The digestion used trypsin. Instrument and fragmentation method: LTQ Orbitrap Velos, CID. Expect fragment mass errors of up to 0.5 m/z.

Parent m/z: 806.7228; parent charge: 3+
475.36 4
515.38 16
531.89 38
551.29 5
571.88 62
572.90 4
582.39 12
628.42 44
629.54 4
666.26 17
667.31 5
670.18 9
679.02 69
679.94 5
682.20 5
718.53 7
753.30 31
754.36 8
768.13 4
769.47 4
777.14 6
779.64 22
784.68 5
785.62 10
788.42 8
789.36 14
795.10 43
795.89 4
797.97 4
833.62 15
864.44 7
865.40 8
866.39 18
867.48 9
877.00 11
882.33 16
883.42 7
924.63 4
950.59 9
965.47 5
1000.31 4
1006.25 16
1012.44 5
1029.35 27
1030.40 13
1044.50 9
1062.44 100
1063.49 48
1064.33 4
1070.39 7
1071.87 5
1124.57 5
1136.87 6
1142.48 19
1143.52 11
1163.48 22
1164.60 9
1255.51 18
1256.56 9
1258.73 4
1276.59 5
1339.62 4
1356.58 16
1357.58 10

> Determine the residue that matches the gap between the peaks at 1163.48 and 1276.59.
A gap of 113.11 fits leucine or isoleucine (L/I), residue mass 113.08.

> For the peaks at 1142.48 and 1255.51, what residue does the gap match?
Difference 113.03, in line with leucine or isoleucine (L/I) (residue mass 113.08).

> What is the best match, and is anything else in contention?
#1 M[Oxidation]NQYETVFILTPVLSDEQM[Oxidation]K, probability 99%

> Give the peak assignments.
515.38: b8++ | 531.89: y9++ | 551.29: y4 | 571.88: b9++ | 582.39: y10++ | 628.42: b10++ | 666.26: y5 | 667.31: y5 isotope | 679.02: b11++ | 682.20: b5 | 753.30: y6 | 754.36: y6 isotope | 833.62: b14++ | 866.39: y7 | 867.48: y7 isotope | 877.00: b15++ | 882.33: b7 | 883.42: b7 isotope | 965.47: y8 | 1012.44: b8-NH3 | 1029.35: b8 | 1030.40: b8 isotope | 1044.50: y9-H2O | 1062.44: y9 | 1063.49: y9 isotope | 1142.48: b9 | 1143.52: b9 isotope | 1163.48: y10 | 1164.60: y10 isotope | 1255.51: b10 | 1256.56: b10 isotope | 1276.59: y11 | 1339.62: b11-NH3 | 1356.58: b11 | 1357.58: b11 isotope

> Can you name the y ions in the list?
y4, y5, y6, y7, y8, y9, y10 and y11.

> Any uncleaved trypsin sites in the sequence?
No, none.

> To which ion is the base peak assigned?
For m/z 1062.44, the assignment is y9: the last 9 residues (PVLSDEQMK), charge 1+.

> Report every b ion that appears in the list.
b5, b7, b8, b9, b10, b11, b14 and b15.